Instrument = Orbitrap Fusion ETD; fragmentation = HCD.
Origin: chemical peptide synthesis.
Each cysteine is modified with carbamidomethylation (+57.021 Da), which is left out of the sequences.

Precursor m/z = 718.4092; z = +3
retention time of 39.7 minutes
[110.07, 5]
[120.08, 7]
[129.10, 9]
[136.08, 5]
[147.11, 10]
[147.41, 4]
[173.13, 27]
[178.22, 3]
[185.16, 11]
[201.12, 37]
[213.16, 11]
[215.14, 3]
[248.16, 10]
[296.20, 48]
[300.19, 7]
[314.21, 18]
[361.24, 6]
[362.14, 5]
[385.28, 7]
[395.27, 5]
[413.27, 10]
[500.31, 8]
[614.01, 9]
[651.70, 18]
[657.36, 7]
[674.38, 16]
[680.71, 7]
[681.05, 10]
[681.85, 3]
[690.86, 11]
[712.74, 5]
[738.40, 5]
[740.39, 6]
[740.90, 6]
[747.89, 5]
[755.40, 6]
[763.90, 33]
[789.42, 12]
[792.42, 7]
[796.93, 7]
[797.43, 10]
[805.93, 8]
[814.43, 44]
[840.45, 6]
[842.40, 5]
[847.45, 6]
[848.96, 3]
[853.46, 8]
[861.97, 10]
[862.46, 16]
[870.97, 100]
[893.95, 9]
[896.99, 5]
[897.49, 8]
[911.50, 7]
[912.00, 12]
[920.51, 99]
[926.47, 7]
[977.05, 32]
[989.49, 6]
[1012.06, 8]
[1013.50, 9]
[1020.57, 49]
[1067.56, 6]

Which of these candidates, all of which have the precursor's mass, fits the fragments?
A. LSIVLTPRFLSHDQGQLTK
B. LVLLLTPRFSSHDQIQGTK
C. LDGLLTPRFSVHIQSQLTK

Choice A (LSIVLTPRFLSHDQGQLTK). Count the b and y ions that match: 17 for A, 9 for B and 6 for C.

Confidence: 0.99
Fragment annotation: imm(H) 110.07, imm(F) 120.08, y1-H2O 129.10, y1 147.11, a2 173.13, IV-CO internal 185.16, b2 201.12, IV internal 213.16, LT internal 215.14, y2 248.16, b3-H2O 296.20, SIV internal 300.19, b3 314.21, y3 361.24, a4 385.28, b4-H2O 395.27, b4 413.27, y16^3 614.01, y17^3 651.70, y6-NH3 657.36, y6 674.38, y18^3 680.71, y18^3 M+1 681.05, PRFLSH internal 738.40, y13-NH3^2 755.40, y13^2 763.90, y7 789.42, y14-NH3^2 805.93, y14^2 814.43, y15-H2O^2 861.97, y15-NH3^2 862.46, y15^2 870.97, b16^2 896.99, b16^2 M+1 897.49, y16-H2O^2 911.50, y16-NH3^2 912.00, y16^2 920.51, y8 926.47, y17^2 977.05, y18-NH3^2 1012.06, y9 1013.50, y18^2 1020.57